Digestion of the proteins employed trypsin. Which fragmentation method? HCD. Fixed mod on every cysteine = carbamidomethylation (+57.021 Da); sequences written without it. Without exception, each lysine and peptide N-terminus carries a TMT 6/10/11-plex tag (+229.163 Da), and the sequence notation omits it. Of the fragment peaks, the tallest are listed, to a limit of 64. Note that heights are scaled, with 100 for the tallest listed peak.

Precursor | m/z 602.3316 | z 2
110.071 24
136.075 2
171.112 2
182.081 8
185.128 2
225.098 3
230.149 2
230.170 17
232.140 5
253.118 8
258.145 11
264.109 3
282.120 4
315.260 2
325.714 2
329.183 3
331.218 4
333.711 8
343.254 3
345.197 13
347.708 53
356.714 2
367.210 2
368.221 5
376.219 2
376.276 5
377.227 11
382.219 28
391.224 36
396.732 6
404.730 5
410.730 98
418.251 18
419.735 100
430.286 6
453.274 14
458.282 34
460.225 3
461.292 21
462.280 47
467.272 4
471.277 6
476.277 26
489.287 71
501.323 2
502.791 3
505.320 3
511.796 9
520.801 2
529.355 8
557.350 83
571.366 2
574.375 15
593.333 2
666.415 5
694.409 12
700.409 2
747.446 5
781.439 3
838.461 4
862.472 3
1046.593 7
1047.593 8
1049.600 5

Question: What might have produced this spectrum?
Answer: DIVHSGLAY [0.99]

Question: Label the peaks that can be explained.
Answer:
| m/z | ion |
|---|---|
| 110.071 | imm(H) |
| 136.075 | imm(Y) |
| 171.112 | GL internal |
| 182.081 | y_1 |
| 185.128 | LA internal |
| 225.098 | HS internal |
| 230.170 | intact tag |
| 253.118 | y_2 |
| 258.145 | SGL internal |
| 264.109 | HSG-H2O internal |
| 282.120 | HSG internal |
| 329.183 | SGLA internal |
| 345.197 | b_1 |
| 347.708 | b_4²⁺ |
| 382.219 | b_5-H2O²⁺ |
| 391.224 | b_5²⁺ |
| 410.730 | b_6-H2O²⁺ |
| 419.735 | b_6²⁺ |
| 430.286 | a_2 |
| 458.282 | b_2 |
| 467.272 | b_7-H2O²⁺ |
| 476.277 | b_7²⁺ |
| 502.791 | b_8-H2O²⁺ |
| 511.796 | b_8²⁺ |
| 529.355 | a_3 |
| 557.350 | b_3 |
| 593.333 | p-H2O²⁺ |
| 666.415 | a_4 |
| 694.409 | b_4 |
| 781.439 | b_5 |
| 838.461 | b_6 |

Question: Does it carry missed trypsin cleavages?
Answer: It has none.